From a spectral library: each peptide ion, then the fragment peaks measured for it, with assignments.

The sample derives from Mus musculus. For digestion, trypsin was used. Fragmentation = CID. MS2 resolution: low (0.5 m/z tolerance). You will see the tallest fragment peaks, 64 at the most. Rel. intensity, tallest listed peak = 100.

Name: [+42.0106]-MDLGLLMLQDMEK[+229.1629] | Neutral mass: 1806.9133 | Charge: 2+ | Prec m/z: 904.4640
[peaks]
mz:313.24 ab:13,
mz:376.33 ab:75 = y1,
mz:377.35 ab:12 = y1 M+1,
mz:459.17 ab:13 = b4,
mz:487.34 ab:11 = y2-H2O,
mz:489.39 ab:15,
mz:490.42 ab:8,
mz:505.34 ab:28 = y2,
mz:572.28 ab:29 = b5,
mz:602.54 ab:12,
mz:603.49 ab:8,
mz:636.45 ab:12 = y3,
mz:685.41 ab:47 = b6,
mz:686.43 ab:10 = b6 M+1,
mz:733.41 ab:18 = y4-H2O,
mz:751.46 ab:35 = y4,
mz:752.44 ab:8 = y4 M+1,
mz:779.57 ab:8,
mz:790.43 ab:11,
mz:815.65 ab:9,
mz:816.43 ab:64 = b7,
mz:817.49 ab:17 = b7 M+1,
mz:838.08 ab:12,
mz:854.35 ab:13,
mz:861.53 ab:13 = y5-H2O,
mz:862.64 ab:11,
mz:866.62 ab:30,
mz:867.49 ab:7,
mz:869.35 ab:8,
mz:879.55 ab:46 = y5,
mz:880.59 ab:7 = y5 M+1,
mz:884.09 ab:11,
mz:886.58 ab:29,
mz:887.99 ab:9,
mz:888.89 ab:27,
mz:891.65 ab:8,
mz:893.14 ab:9,
mz:895.52 ab:29 = prec-H2O++,
mz:929.54 ab:35 = b8,
mz:930.55 ab:11 = b8 M+1,
mz:974.61 ab:7 = y6-H2O,
mz:992.58 ab:28 = y6,
mz:993.58 ab:7 = y6 M+1,
mz:1057.55 ab:14 = b9,
mz:1104.10 ab:6,
mz:1123.59 ab:31 = y7,
mz:1168.42 ab:7,
mz:1172.57 ab:32 = b10,
mz:1173.66 ab:7 = b10 M+1,
mz:1184.88 ab:23,
mz:1185.65 ab:8,
mz:1205.50 ab:9,
mz:1206.52 ab:15,
mz:1236.68 ab:11 = y8,
mz:1237.72 ab:7 = y8 M+1,
mz:1303.62 ab:38 = b11,
mz:1304.61 ab:14 = b11 M+1,
mz:1318.65 ab:11,
mz:1319.61 ab:17,
mz:1351.39 ab:9,
mz:1431.88 ab:26,
mz:1432.73 ab:100 = b12,
mz:1433.66 ab:27 = b12 M+1,
mz:1449.71 ab:7
$$$$
Assignment confidence: almost certain, 99%